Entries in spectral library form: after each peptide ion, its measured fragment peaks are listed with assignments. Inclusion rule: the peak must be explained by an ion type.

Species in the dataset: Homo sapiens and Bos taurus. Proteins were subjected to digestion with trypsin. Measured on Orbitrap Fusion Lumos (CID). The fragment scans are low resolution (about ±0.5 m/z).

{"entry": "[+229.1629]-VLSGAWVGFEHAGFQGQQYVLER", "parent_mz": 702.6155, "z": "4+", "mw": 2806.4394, "peak_list": [[304.1, 41, "y2+"], [442.2, 50, "b2+"], [500.3, 44, "b8++"], [586.2, 28, "b4+"], [622.9, 35, "y16+++"], [657.5, 50, "b5+"], [663.3, 76, "y11++"], [679.4, 66, "y5+"], [680.4, 30, "y5+ M+1"], [771.0, 90, "b13++"], [807.5, 30, "y6+"], [843.6, 54, "b6+"], [908.5, 70, "b15++"], [933.8, 100, "y16++"], [937.5, 76, "b16++"], [983.4, 62, "y17++"], [1001.3, 59, "b17++"], [1275.7, 15, "b10+"]]}
Probability correct: 99%

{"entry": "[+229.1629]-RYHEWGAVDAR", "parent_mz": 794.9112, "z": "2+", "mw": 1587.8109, "peak_list": [[246.2, 32, "y2+"], [386.3, 3, "b1+"], [460.3, 2, "y4+"], [672.5, 18, "b9++"], [686.5, 5, "b3+"], [687.4, 3, "b3+ M+1"], [774.4, 22, "y7+"], [775.4, 5, "y7+ M+1"], [785.8, 15, "precursor-H2O++"], [815.5, 14, "b4+"], [816.4, 4, "b4+ M+1"], [1001.5, 2, "b5+"], [1203.6, 8, "y10+"], [1204.6, 6, "y10+ M+1"], [1228.6, 2, "b8+"], [1325.7, 3, "b9-H2O+"], [1326.6, 6, "b9-NH3+"], [1327.7, 5, "b9-NH3+ M+1"], [1343.7, 100, "b9+"], [1344.7, 62, "b9+ M+1"], [1414.7, 2, "b10+"], [1415.7, 2, "b10+ M+1"]]}
Probability correct: 99%

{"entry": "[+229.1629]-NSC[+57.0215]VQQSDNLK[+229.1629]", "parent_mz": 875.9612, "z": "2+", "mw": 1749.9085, "peak_list": [[344.3, 32, "b1+"], [376.3, 84, "y1+"], [573.4, 15, "b3-H2O+"], [574.4, 20, "b3-NH3+"], [586.4, 24, "y3-NH3+"], [591.3, 34, "b3+"], [603.4, 100, "y3+"], [690.4, 29, "b4+"], [701.4, 100, "y4-NH3+"], [718.5, 44, "y4+"], [805.5, 37, "y5+"], [806.5, 21, "y5+ M+1"], [818.5, 60, "b5+"], [819.4, 19, "b5+ M+1"], [933.5, 17, "y6+"], [946.5, 25, "b6+"], [1044.5, 19, "y7-NH3+"], [1061.5, 17, "y7+"], [1148.4, 81, "b8+"], [1149.4, 47, "b8+ M+1"], [1375.6, 18, "b10+"], [1376.6, 15, "b10+ M+1"]]}
Probability correct: 99%

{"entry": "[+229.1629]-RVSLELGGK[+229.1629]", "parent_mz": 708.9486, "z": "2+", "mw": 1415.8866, "peak_list": [[376.3, 39, "y1+"], [377.2, 12, "y1+ M+1"], [386.4, 26, "b1+"], [433.4, 14, "y2+"], [490.3, 52, "y3+"], [491.4, 11, "y3+ M+1"], [603.4, 100, "y4+"], [604.4, 27, "y4+ M+1"], [685.5, 20, "b4+"], [700.0, 31, "precursor-H2O++"], [732.4, 15, "y5+"], [797.5, 15, "b5-NH3+"], [798.5, 8, "b5-NH3+ M+1"], [814.5, 80, "b5+"], [815.5, 34, "b5+ M+1"], [910.6, 9, "b6-NH3+"], [927.6, 13, "b6+"], [932.5, 35, "y7+"], [933.5, 11, "y7+ M+1"], [984.6, 16, "b7+"], [1031.6, 66, "y8+"], [1032.6, 27, "y8+ M+1"], [1041.6, 20, "b8+"], [1042.6, 8, "b8+ M+1"]]}
Probability correct: 99%

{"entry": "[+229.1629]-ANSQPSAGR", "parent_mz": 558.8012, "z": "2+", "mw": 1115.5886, "peak_list": [[175.1, 6, "y1+"], [273.2, 7, "a1+"], [286.2, 3, "y3-NH3+"], [301.2, 15, "b1+"], [303.2, 4, "y3+"], [373.1, 3, "y4-NH3+"], [387.2, 2, "a2+"], [390.2, 6, "y4+"], [415.2, 13, "b2+"], [470.2, 16, "y5-NH3+"], [471.3, 2, "y5-NH3+ M+1"], [474.3, 4, "a3+"], [484.3, 3, "b3-H2O+"], [487.3, 35, "y5+"], [502.2, 17, "b3+"], [549.7, 33, "precursor-H2O++"], [598.2, 5, "y6-NH3+"], [602.3, 15, "a4+"], [612.3, 10, "b4-H2O+"], [615.3, 7, "y6+"], [630.3, 100, "b4+"], [631.3, 15, "b4+ M+1"], [702.3, 14, "y7+"], [703.4, 3, "y7+ M+1"], [727.3, 4, "b5+"], [799.3, 5, "y8-NH3+"], [814.4, 18, "b6+"], [815.3, 5, "b6+ M+1"], [816.3, 43, "y8+"], [867.4, 4, "b7-H2O+"], [885.4, 17, "b7+"], [886.4, 4, "b7+ M+1"], [924.4, 3, "b8-H2O+"], [942.4, 20, "b8+"], [943.4, 10, "b8+ M+1"]]}
Probability correct: 99%

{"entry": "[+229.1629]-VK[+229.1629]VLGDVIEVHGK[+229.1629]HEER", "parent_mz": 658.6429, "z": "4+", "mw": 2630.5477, "peak_list": [[304.2, 36, "y2+"], [393.4, 13, "b3++"], [449.9, 38, "b4++"], [492.9, 10, "y6++"], [535.8, 77, "b6++"], [585.4, 14, "b7++"], [610.8, 46, "y8++"], [641.9, 16, "b8++"], [675.8, 10, "y9++"], [706.4, 53, "b9++"], [767.6, 9, "b3-H2O+"], [768.7, 35, "y16+++ or b3-NH3+"], [777.1, 71, "b15+++"], [781.9, 50, "y11++"], [820.2, 100, "b16+++"], [924.0, 13, "y14++"], [1070.7, 12, "b6+"]]}
Probability correct: 99%